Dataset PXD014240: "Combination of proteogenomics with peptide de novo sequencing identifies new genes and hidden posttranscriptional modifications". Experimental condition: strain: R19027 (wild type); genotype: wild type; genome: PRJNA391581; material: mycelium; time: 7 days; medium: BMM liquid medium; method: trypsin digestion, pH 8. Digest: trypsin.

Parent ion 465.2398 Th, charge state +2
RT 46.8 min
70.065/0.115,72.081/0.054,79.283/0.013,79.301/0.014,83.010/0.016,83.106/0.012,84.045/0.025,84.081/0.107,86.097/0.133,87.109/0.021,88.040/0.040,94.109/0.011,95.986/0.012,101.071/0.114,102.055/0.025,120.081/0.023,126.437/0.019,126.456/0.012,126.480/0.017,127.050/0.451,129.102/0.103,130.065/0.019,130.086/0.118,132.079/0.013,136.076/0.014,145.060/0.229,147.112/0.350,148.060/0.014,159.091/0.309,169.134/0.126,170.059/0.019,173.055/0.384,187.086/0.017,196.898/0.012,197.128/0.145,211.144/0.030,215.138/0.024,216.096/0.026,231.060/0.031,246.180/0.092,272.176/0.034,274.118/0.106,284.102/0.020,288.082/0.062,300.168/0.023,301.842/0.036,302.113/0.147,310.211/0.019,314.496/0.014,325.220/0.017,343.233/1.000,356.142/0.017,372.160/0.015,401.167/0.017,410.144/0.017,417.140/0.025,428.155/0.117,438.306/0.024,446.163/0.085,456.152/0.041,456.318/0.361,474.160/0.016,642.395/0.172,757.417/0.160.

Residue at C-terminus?
Lysine, i.e. K.

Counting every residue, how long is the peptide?
8 residues long.

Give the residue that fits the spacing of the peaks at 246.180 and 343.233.
Taking the difference yields 97.053, in agreement with proline (P), residue mass 97.053.

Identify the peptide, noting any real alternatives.
GDDWLPVK
Reliability: secure

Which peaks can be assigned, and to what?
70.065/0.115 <P immonium>,72.081/0.054 <V immonium>,79.283/0.013 <?>,79.301/0.014 <?>,83.010/0.016 <?>,83.106/0.012 <?>,84.045/0.025 <?>,84.081/0.107 <K-NH3 immonium>,86.097/0.133 <L/I immonium>,87.109/0.021 <?>,88.040/0.040 <D immonium>,94.109/0.011 <?>,95.986/0.012 <?>,101.071/0.114 <?>,102.055/0.025 <?>,120.081/0.023 <?>,126.437/0.019 <?>,126.456/0.012 <?>,126.480/0.017 <?>,127.050/0.451 <?>,129.102/0.103 <y1-H2O>,130.065/0.019 <?>,130.086/0.118 <y1-NH3>,132.079/0.013 <?>,136.076/0.014 <?>,145.060/0.229 <a2>,147.112/0.350 <y1>,148.060/0.014 <?>,159.091/0.309 <W immonium>,169.134/0.126 <int(PV-CO)>,170.059/0.019 <?>,173.055/0.384 <b2>,187.086/0.017 <?>,196.898/0.012 <?>,197.128/0.145 <int(PV)>,211.144/0.030 <int(LP)>,215.138/0.024 <?>,216.096/0.026 <?>,231.060/0.031 <int(DD)>,246.180/0.092 <y2>,272.176/0.034 <int(WL-CO)>,274.118/0.106 <int(DW-CO)>,284.102/0.020 <?>,288.082/0.062 <b3>,300.168/0.023 <int(WL)>,301.842/0.036 <?>,302.113/0.147 <int(DW)>,310.211/0.019 <int(LPV)>,314.496/0.014 <?>,325.220/0.017 <y3-H2O>,343.233/1.000 <y3>,356.142/0.017 <?>,372.160/0.015 <?>,401.167/0.017 <?>,410.144/0.017 <?>,417.140/0.025 <int(DDW)>,428.155/0.117 <?>,438.306/0.024 <y4-H2O>,446.163/0.085 <a4>,456.152/0.041 <b4-H2O>,456.318/0.361 <y4>,474.160/0.016 <b4>,642.395/0.172 <y5>,757.417/0.160 <y6>.

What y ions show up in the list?
y1, y2, y3, y4, y5 and y6.

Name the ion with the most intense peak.
The m/z 343.233 peak is y3, meaning the last 3 residues (PVK), charge 1+.

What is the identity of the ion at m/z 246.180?
Peak at m/z 246.180, assigned y2: the last 2 residues (VK), charge 1+.